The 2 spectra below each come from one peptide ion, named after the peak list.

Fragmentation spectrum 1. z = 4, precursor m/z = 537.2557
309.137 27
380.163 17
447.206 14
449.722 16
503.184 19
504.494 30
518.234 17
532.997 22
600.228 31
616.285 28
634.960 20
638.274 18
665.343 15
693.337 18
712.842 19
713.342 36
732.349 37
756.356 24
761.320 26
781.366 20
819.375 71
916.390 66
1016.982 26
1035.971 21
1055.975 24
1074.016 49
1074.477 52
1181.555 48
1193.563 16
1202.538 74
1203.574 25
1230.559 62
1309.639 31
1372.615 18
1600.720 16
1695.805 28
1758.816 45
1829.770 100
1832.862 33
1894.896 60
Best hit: GGHGAASPSDKGAHPSGGADDVAK
Match confidence: strong
Alternative assignments: none
Fragment annotation: 309.137 -> b8-18^2+, 380.163 -> b5, 449.722 -> y10-18^2+, 532.997 -> parent-17^4+, 712.842 -> y15^2+, 732.349 -> y8, 756.356 -> y16^2+, 819.375 -> y9, 1035.971 -> y23-18^2+, 1181.555 -> y13, 1230.559 -> b14, 1309.639 -> y14, 1695.805 -> y18, 1829.770 -> b21, 1894.896 -> y21

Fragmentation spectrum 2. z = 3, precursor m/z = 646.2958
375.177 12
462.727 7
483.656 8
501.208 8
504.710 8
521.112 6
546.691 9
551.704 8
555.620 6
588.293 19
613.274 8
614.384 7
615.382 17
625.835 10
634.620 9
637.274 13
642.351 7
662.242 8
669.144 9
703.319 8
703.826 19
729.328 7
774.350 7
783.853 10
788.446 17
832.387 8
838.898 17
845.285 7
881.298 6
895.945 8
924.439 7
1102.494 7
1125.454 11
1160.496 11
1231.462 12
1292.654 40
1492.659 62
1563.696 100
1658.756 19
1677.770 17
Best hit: EMLASDDEEESSPKIEK
Match confidence: strong
Alternative assignments: none
Fragment annotation: 588.293 -> y10^2+, 614.384 -> y5, 703.319 -> y12^2+, 788.446 -> y7, 838.898 -> y15^2+, 1492.659 -> y13, 1563.696 -> y14, 1658.756 -> y15-18

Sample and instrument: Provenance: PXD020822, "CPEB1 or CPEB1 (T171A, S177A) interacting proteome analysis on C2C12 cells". The sample was taken from Mus musculus. Conditions of this sample: strain: C2C12; material: myoblast cells; treatment: mVenus antibody immunoprecipitation; time: 48 hours after transfection; medium: DMEM with 10% fetal bovine serum. Protease for the digest: trypsin. The mass spectrometer used for acquisition was timsTOF Pro.